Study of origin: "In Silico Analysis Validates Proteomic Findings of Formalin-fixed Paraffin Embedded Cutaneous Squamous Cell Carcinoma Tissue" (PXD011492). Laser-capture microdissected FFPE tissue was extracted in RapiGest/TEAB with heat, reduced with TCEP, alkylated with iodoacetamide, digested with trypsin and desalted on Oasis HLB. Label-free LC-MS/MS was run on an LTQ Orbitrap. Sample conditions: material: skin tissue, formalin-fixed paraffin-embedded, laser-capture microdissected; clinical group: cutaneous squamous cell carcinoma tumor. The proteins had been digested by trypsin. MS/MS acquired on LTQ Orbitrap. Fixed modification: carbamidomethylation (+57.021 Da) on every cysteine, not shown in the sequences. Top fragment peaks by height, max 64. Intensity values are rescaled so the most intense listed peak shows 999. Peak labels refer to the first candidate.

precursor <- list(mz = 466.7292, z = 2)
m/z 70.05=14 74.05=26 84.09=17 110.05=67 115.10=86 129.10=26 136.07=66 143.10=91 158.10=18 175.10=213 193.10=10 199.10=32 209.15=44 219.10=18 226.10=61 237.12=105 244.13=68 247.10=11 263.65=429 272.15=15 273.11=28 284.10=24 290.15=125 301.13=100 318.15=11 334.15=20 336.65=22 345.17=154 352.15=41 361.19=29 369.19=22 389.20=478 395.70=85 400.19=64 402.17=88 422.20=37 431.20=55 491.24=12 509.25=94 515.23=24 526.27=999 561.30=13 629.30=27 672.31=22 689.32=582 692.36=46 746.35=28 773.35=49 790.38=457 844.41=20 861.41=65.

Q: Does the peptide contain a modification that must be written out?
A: No, nothing to report.

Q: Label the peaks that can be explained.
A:
* 290.15 = y2
* 389.20 = y3
* 526.27 = y4
* 689.32 = y5
* 345.17 = y5^2
* 790.38 = y6
* 395.70 = y6^2
* 861.41 = y7
* 431.20 = y7^2
* 509.25 = y4-NH3
* 672.31 = y5-NH3
* 336.65 = y5-NH3^2
* 773.35 = y6-NH3
* 844.41 = y7-NH3
* 422.20 = y7-H2O^2
* 400.19 = internal-YHV
* 402.17 = internal-TYH

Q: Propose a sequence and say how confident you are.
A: AATYHVDR (confidence 0.99)

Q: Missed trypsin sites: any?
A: Count: 0.

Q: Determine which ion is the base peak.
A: Ion: y4. m/z: 526.27. Corresponds to the last 4 residues (HVDR), charge 1+.